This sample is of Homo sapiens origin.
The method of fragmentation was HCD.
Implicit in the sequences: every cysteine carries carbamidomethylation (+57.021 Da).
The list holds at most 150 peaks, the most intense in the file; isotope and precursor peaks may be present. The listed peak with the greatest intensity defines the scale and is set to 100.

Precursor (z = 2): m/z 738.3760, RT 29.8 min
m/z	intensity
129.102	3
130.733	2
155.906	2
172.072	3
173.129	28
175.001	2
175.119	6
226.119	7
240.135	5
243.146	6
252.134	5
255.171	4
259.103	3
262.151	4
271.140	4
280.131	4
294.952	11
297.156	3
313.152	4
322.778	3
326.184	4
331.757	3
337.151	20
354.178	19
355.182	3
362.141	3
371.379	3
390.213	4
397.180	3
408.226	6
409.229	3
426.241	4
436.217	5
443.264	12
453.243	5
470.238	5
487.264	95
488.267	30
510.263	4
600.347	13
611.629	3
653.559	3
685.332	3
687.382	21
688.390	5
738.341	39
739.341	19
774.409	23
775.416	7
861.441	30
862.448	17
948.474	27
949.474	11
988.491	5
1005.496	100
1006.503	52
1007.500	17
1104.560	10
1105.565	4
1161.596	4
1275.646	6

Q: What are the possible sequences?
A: {"SLGGGVGSSSSLPQSR": "99%"}

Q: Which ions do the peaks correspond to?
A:
175.119: y1
262.151: y2
390.213: y3
487.264: y4
600.347: y5
687.382: y6
774.409: y7
861.441: y8
948.474: y9
1005.496: y10
1104.560: y11
1161.596: y12
1275.646: y14
470.238: y4-NH3
240.135: b3-H2O
297.156: b4-H2O
354.178: b5-H2O
453.243: b6-H2O
510.263: b7-H2O
173.129: a2
172.072: internal-GGG
226.119: internal-PQ
271.140: internal-GGGV
313.152: internal-PQS
355.182: b5-H2O iso1
488.267: y4 iso1
688.390: y6 iso1
775.416: y7 iso1
862.448: y8 iso1
949.474: y9 iso1
1006.503: y10 iso1
1007.500: y10 iso2
1105.565: y11 iso1

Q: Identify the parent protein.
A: Rab GTPase-binding effector protein 2 (RABEP2, Q9H5N1), residues 238 to 253.

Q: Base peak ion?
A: m/z 1005.496: y10, the last 10 residues (GSSSSLPQSR), charge 1+.

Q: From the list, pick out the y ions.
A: y1, y2, y3, y4, y5, y6, y7, y8, y9, y10, y11, y12 and y14.

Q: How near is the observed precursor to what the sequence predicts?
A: The theoretical value, m/z 738.3761, yields a relative error of -0.1 ppm.